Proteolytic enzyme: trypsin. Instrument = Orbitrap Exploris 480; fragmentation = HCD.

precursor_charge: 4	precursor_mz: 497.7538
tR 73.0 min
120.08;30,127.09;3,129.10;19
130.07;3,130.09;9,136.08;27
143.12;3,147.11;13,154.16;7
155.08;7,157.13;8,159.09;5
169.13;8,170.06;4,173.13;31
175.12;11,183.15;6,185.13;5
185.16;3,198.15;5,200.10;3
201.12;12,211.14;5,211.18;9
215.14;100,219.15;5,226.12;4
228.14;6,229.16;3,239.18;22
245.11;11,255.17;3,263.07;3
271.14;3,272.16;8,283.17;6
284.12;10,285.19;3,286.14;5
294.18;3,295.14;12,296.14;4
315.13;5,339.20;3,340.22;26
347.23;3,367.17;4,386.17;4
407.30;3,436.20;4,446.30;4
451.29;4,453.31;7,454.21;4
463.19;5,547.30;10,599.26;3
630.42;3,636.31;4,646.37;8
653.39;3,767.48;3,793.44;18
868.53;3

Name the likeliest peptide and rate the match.
ASHASYQDM[Oxidation]ITHAIVSLK, confident

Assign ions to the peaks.
y1 147.11; y3 347.23; y4 446.30; y6 630.42; y7 767.48; y8 868.53; b3 296.14; b4 367.17; b5 454.21; y1-H2O 129.10; y1-NH3 130.09; y4-NH3 2+ 215.14; b5-H2O 436.20; b6-H2O 599.26; imm Y 136.08

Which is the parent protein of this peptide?
Histone H1 (SEUCBS140593_002112, A0ABP0B3Z0, Sporothrix eucalyptigena), residues 16 to 33 (other genes whose proteins hold it: 2).